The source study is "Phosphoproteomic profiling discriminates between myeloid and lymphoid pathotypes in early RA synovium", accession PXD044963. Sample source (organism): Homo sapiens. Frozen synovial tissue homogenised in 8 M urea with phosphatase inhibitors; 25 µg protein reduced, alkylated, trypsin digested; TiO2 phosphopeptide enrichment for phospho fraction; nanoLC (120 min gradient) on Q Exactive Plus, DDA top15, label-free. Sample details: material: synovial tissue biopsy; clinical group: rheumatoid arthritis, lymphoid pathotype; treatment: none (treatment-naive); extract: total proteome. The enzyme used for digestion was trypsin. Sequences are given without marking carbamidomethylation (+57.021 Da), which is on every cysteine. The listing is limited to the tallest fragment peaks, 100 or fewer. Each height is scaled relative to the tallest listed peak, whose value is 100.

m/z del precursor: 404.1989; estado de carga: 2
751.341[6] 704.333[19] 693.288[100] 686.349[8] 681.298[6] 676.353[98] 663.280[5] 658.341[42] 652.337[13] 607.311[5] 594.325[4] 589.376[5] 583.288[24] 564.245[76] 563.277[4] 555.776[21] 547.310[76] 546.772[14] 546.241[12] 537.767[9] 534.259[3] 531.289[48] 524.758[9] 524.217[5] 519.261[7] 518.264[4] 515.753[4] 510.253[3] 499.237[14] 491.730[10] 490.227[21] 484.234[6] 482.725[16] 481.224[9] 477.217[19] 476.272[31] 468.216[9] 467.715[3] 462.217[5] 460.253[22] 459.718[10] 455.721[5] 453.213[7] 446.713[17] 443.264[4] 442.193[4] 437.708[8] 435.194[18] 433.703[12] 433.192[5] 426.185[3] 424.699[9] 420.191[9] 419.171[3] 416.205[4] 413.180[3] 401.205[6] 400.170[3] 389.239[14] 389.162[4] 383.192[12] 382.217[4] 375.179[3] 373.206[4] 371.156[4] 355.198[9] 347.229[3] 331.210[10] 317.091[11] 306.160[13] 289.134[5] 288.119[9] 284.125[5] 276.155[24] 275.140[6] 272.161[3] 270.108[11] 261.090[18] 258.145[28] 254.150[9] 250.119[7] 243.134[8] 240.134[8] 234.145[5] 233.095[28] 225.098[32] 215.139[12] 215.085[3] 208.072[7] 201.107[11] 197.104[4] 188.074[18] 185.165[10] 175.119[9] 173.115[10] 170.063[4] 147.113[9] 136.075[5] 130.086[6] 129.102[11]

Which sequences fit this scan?
1. MQ[+0.9840]ASIEK (prob. 0.99)

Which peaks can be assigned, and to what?
129.102 y1-H2O | 130.086 y1-NH3 | 147.113 y1 | 233.095 a2 | 254.150 int(ASI-H2O) | 258.145 y2-H2O | 261.090 b2 | 270.108 int(Q[+0.9840]AS-H2O) | 272.161 int(ASI) | 276.155 y2 | 288.119 int(Q[+0.9840]AS) | 389.239 y3 | 401.205 int(Q[+0.9840]ASI) | 476.272 y4 | 547.310 y5 | 658.341 y6-H2O | 676.353 y6

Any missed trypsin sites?
None were missed.

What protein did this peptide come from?
Nucleophosmin (NPM1, P06748), residues 251 to 257.